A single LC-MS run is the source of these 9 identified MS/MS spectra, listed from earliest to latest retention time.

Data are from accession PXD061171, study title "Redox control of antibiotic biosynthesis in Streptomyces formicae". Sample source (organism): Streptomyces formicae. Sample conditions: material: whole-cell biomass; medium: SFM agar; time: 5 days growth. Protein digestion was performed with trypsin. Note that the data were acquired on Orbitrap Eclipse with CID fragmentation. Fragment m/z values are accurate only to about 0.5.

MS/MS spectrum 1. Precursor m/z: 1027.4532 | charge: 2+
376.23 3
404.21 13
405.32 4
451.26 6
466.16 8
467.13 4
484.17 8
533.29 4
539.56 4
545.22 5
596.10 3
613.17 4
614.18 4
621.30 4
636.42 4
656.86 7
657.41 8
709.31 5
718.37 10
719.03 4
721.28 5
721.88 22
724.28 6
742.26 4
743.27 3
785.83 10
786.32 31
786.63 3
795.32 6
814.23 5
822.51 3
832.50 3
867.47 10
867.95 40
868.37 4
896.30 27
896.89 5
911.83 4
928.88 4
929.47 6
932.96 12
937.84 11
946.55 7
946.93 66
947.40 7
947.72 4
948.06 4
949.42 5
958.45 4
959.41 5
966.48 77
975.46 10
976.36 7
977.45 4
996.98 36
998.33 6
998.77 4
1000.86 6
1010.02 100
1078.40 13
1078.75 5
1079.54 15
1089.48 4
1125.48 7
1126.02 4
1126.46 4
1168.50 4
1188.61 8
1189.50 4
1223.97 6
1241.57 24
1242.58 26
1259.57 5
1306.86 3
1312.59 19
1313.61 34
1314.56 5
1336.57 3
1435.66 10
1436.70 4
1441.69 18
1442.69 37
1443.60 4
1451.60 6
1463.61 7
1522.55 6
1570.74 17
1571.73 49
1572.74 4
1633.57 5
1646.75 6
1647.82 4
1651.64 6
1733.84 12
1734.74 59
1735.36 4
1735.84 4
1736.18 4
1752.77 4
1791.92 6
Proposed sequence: [+304.2071]-VEAGC[+57.0215]QEYAEEYGTGS [0.90]
Matched peaks:
y5	484.17
y6 +E	613.17
y7 +E	742.26
b1 +[+304.2071]-V	404.21
b2 +E	533.29
b6	949.42
b7 +E	1078.40
b8 +Y	1241.57
b9 +A	1312.59
b10 +E	1441.69
b11 +E	1570.74
b12 +Y	1733.84
y5-H2O	466.16
y7-H2O	724.28
y8-H2O	795.32
y9-H2O	958.45
y15-NH3	1633.57
a1	376.23
b1+i	405.32

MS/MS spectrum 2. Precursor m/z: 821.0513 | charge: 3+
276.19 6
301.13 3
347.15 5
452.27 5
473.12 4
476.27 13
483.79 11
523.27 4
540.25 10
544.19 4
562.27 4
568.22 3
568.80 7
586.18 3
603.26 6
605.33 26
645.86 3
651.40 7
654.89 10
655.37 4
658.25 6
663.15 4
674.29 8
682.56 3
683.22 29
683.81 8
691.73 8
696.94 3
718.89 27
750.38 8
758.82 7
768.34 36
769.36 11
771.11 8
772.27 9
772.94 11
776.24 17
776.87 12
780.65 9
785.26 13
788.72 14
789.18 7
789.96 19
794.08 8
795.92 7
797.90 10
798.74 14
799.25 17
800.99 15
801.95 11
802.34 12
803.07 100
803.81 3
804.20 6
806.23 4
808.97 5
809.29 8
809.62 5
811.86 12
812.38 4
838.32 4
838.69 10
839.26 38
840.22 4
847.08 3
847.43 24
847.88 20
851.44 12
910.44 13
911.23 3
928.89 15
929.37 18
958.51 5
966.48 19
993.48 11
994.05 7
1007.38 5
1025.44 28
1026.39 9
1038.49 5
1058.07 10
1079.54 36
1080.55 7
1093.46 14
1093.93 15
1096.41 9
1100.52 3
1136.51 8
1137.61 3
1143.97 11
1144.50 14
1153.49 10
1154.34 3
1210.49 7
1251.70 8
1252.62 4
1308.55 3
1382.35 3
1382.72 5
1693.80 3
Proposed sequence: [+304.2071]-FAQEADLGDGGADAAYEEATR [0.99]
Matched peaks:
y2 +TR	276.19
y3 +A	347.15
y4 +E	476.27
y5 +E	605.33
y6 +Y	768.34
y7 +A	839.26
y8 +A	910.44
y9 +D	1025.44
y10 +A	1096.41
y11 +G	1153.49
y12 +G	1210.49
y14^2 +GD	691.73
b1 +[+304.2071]-F	452.27
b2 +A	523.27
b3 +Q	651.40
b5 +EA	851.44
b6 +D	966.48
b6^2	483.79
b7 +L	1079.54
b9 +GD	1251.70
b12^2 +GGA	718.89
b13^2 +D	776.24
b14^2 +A	811.86
b15 +A	1693.80
b15^2	847.43
b16^2 +Y	929.37
b17^2 +E	993.48
b18^2 +E	1058.07
b19^2 +A	1093.93
b20^2 +T	1144.50
y6-H2O	750.38
y9-H2O	1007.38
b10-H2O^2	645.86
b11-H2O^2	674.29
b14-H2O^2	803.07
y6+i	769.36
y7+i	840.22
y9+i	1026.39
b7+i	1080.55
y11+i	1154.34
b9+i	1252.62

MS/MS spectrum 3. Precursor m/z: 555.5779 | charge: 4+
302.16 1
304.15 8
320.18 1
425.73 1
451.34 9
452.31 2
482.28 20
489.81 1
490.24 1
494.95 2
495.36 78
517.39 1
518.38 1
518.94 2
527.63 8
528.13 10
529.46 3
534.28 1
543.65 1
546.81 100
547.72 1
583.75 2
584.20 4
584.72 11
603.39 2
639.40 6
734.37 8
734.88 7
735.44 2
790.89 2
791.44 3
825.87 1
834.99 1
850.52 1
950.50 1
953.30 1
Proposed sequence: [+304.2071]-IHVVTNVVEGDISTK[+304.2071] [0.90]
Matched peaks:
y1 +K[+304.2071]	451.34
y3 +ST	639.40
y7^2	527.63
b8^2	584.20
b11^2 +EGD	734.88
b12^2 +I	791.44
y1+i	452.31

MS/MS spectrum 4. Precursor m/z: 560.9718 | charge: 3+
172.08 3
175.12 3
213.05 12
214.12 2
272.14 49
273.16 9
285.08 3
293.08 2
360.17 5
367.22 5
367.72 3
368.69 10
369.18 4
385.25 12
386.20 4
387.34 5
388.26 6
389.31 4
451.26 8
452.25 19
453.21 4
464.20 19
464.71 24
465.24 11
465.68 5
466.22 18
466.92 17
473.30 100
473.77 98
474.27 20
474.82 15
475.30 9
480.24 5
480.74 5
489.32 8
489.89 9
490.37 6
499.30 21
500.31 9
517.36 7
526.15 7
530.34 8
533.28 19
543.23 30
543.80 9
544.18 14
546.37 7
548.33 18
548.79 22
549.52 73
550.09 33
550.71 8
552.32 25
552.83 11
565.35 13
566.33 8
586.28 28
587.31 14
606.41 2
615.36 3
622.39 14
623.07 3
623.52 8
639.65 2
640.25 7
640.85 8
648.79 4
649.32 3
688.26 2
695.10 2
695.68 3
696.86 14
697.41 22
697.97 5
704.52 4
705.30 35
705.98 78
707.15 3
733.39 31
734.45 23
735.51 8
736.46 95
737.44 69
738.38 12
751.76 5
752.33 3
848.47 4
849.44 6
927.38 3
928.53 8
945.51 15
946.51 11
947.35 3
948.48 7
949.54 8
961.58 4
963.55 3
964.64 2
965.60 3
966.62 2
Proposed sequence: [+304.2071]-FIGNPDFSNLPR [0.99]
Matched peaks:
y1 +R	175.12
y2 +P	272.14
y3 +L	385.25
y4 +N	499.30
y5 +S	586.28
y6 +F	733.39
y7 +D	848.47
y8 +P	945.51
y8^2	473.30
y9^2 +N	530.34
y11^2 +IG	615.36
b1 +[+304.2071]-F	452.25
b2 +I	565.35
b3 +G	622.39
b4 +N	736.46
b6 +PD	948.48
b9^2 +FSN	648.79
b10^2 +L	705.30
y3+i	386.20
b1+i	453.21
y4+i	500.31
y5+i	587.31
y8+i	946.51

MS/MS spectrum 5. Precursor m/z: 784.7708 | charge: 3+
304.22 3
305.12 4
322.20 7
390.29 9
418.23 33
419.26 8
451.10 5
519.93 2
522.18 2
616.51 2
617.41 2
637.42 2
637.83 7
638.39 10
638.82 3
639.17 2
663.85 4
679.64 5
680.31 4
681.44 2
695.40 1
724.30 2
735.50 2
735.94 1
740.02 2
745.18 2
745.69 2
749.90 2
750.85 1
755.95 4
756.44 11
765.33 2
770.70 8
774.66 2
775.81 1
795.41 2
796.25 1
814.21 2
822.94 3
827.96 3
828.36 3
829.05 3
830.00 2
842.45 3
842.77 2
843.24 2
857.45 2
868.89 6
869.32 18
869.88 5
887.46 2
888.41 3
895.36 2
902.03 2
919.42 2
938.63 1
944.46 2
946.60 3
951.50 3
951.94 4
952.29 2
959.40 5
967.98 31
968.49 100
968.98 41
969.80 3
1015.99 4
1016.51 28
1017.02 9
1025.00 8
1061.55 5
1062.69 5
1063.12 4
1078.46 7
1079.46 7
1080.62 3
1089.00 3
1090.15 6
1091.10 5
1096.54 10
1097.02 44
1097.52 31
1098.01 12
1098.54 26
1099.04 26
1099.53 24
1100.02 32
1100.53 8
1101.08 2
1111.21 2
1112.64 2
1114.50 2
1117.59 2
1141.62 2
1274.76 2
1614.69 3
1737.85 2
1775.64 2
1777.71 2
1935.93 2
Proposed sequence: [+304.2071]-IPTPEK[+304.2071]PWSWAEFR [0.99]
Matched peaks:
y2 +FR	322.20
y3 +E	451.10
y4 +A	522.18
y6 +SW	795.41
y8 +PW	1078.46
y9^2 +K[+304.2071]	755.95
y11^2 +PE	869.32
y13^2 +PT	968.49
b1 +[+304.2071]-I	418.23
b5	842.45
b6 +K[+304.2071]	1274.76
b6^2	638.39
b9^2 +PWS	822.94
b11^2 +WA	951.50
b12^2 +E	1016.51
y2-H2O	304.22
y2-NH3	305.12
a1	390.29
b1+i	419.26

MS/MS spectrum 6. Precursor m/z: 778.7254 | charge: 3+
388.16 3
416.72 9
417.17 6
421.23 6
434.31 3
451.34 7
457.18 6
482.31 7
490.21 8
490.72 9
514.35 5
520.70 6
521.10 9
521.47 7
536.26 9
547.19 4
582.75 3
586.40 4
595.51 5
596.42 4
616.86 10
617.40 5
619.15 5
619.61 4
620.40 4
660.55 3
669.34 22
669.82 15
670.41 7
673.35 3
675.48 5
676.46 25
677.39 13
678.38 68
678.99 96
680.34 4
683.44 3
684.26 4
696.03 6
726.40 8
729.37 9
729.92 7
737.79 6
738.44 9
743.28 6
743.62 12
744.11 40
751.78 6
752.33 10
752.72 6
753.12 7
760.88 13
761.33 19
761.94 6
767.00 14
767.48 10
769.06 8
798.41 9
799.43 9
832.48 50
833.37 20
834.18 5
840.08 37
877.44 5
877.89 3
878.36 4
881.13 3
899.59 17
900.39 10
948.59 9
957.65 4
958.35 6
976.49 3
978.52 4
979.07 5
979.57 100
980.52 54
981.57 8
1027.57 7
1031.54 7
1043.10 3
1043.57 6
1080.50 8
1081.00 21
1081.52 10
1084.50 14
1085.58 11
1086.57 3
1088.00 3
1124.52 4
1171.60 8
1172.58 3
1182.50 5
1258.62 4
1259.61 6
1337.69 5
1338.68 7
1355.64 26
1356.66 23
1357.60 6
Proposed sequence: [+304.2071]-EIEVGFPSSGQTDFDFVR [0.99]
Matched peaks:
y3 +FVR	421.23
y4 +D	536.26
y5 +F	683.44
y6 +D	798.41
y7 +T	899.59
y8 +Q	1027.57
y9 +G	1084.50
y10 +S	1171.60
y10^2	586.40
y11 +S	1258.62
y12 +P	1355.64
y12^2	678.38
y13^2 +F	752.33
b1 +[+304.2071]-E	434.31
b3 +IE	676.46
b5 +VG	832.48
b5^2	416.72
b6 +F	979.57
b12^2	769.06
b17^2	1081.00
y12-H2O^2	669.34
b9-H2O^2	616.86
b15-H2O^2	948.59
b3+i	677.39
b5+i	833.37
y7+i	900.39
b6+i	980.52
y9+i	1085.58
y10+i	1172.58
y12+i	1356.66

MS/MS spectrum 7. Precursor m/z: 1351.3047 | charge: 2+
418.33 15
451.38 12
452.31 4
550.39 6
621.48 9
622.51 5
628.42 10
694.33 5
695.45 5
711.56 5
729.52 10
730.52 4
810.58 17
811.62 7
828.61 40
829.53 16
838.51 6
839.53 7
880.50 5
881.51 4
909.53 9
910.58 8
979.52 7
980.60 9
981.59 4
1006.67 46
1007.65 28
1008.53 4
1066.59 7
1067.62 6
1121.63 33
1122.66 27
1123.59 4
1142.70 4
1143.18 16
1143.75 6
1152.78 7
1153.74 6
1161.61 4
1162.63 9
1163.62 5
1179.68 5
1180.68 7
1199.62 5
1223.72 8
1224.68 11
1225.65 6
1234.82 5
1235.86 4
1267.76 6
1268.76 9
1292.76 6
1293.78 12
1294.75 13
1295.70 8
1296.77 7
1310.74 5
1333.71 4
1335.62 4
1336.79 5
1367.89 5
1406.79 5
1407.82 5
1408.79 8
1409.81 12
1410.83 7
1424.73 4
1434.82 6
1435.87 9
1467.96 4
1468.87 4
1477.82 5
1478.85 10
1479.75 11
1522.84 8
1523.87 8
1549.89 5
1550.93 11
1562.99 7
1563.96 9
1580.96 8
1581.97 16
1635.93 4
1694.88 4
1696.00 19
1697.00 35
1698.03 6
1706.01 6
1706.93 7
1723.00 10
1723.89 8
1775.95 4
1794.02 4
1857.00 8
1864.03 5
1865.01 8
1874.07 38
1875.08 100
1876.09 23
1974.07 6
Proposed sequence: [+304.2071]-LPITVPAGVDVTIDGQTVAVK[+304.2071] [0.99]
Matched peaks:
y1 +K[+304.2071]	451.38
y2 +V	550.39
y3 +A	621.48
y7	1006.67
y8 +D	1121.63
y9 +I	1234.82
y11 +VT	1434.82
y12 +D	1549.89
y14 +GV	1706.01
y16 +PA	1874.07
y20^2	1142.70
b1 +[+304.2071]-L	418.33
b3 +PI	628.42
b4 +T	729.52
b5 +V	828.61
b9	1152.78
b10 +D	1267.76
b12 +VT	1467.96
b13 +I	1580.96
b14 +D	1696.00
y16-NH3	1857.00
b4-H2O	711.56
b5-H2O	810.58
b13-H2O	1562.99
b13-NH3	1563.96
b16-NH3	1864.03
y1+i	452.31
y3+i	622.51
b4+i	730.52
b5-H2O+i	811.62
b5+i	829.53
y7+i	1007.65
y8+i	1122.66
b9+i	1153.74
y9+i	1235.86
b12+i	1468.87
y14+i	1706.93

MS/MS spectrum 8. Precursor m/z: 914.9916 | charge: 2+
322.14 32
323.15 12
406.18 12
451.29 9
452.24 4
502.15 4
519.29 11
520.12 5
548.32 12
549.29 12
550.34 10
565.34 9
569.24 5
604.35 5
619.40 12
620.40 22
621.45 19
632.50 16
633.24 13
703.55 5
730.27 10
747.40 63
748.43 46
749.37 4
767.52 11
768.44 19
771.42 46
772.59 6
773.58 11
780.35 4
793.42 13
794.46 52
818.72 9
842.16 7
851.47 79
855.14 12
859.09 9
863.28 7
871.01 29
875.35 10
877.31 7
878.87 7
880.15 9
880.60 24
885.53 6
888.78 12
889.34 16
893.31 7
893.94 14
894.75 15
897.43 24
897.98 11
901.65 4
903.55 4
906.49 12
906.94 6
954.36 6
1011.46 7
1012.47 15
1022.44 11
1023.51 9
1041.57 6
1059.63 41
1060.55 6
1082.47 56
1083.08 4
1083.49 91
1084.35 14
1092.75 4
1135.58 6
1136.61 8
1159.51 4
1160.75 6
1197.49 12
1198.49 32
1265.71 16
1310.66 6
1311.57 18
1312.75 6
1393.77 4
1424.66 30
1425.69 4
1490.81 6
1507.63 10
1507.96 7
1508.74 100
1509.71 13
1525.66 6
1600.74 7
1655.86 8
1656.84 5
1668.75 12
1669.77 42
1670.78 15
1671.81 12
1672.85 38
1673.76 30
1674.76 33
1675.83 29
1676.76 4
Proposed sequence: [+304.2071]-TLLDAGFLEQDFR [0.90]
Matched peaks:
y2 +FR	322.14
y4 +QD	565.34
y7 +FLE	954.36
y8 +G	1011.46
y9 +A	1082.47
y10 +D	1197.49
y11 +L	1310.66
b1 +[+304.2071]-T	406.18
b2 +L	519.29
b3 +L	632.50
b4 +D	747.40
b6 +AG	875.35
b7 +F	1022.44
b8 +L	1135.58
b11 +EQD	1507.63
b11-NH3	1490.81
a3	604.35

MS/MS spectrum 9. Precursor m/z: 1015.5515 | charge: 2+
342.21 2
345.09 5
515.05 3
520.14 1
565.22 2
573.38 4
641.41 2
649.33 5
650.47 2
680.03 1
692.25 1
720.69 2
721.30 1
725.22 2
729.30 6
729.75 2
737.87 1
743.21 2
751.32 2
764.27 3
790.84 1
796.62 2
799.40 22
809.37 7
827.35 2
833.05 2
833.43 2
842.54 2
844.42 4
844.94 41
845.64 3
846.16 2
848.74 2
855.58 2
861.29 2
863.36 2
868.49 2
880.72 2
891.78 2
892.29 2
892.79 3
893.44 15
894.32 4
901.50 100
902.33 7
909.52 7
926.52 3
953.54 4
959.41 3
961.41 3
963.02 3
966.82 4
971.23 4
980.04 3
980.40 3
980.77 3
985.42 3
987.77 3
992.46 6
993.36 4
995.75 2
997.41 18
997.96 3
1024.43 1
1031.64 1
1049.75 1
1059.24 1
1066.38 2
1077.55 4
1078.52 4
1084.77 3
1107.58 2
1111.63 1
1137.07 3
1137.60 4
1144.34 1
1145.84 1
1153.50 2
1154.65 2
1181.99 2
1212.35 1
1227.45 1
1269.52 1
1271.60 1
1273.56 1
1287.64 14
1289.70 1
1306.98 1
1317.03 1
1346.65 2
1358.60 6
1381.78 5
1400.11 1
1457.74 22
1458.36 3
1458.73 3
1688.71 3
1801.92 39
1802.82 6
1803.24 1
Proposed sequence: [+304.2071]-SAGEPFPSPIAVC[+57.0215]ALPL [0.99]
Matched peaks:
y3 +LPL	342.21
y5 +C[+57.0215]A	573.38
y9	953.54
y11 +PS	1137.60
y13 +PF	1381.78
b4	649.33
b6 +PF	893.44
b8 +PS	1077.55
b10 +PI	1287.64
b11 +A	1358.60
b12 +V	1457.74
b14 +C[+57.0215]A	1688.71
b15 +L	1801.92
b4+i	650.47
b6+i	894.32
b8+i	1078.52
b15+i	1802.82